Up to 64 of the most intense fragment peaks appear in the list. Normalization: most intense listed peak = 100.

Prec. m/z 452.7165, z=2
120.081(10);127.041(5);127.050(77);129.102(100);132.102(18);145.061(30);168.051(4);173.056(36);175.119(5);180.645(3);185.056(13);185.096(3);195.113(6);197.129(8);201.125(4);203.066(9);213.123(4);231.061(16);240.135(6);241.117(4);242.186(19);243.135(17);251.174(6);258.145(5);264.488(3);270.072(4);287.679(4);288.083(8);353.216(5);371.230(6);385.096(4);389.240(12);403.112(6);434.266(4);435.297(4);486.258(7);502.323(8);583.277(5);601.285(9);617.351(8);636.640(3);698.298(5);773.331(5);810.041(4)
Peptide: GDDDLKEL
Confidence: very strong
Mods: none | Monoisotopic mass: 903.4185 Da | Bond coverage: 5 of 7 | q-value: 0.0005 | From protein: FAD-dependent oxygenase, putative (AFUA_3G00840, Q4WFW0) | Precursor neutral mass: 903.418 Da | Termini: one end was not made by the enzyme | Order not fixed by the main ion series: G1-D2, K6-E7
Marked peaks: y_1 = 132.102, a_2 = 145.061, b_2 = 173.056, y_2-H2O = 243.135, b_3-H2O = 270.072, b_3 = 288.083, y_3-H2O = 371.230, b_4-H2O = 385.096, y_3 = 389.240, b_4 = 403.112, internal DLKE = 486.258, y_4 = 502.323, y_5 = 617.351, b_7 = 773.331

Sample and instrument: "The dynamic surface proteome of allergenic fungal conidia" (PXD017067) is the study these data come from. Sample details: strain: CEA10; material: resting conidia. Cleavage enzyme: trypsin. Data acquired on Q Exactive.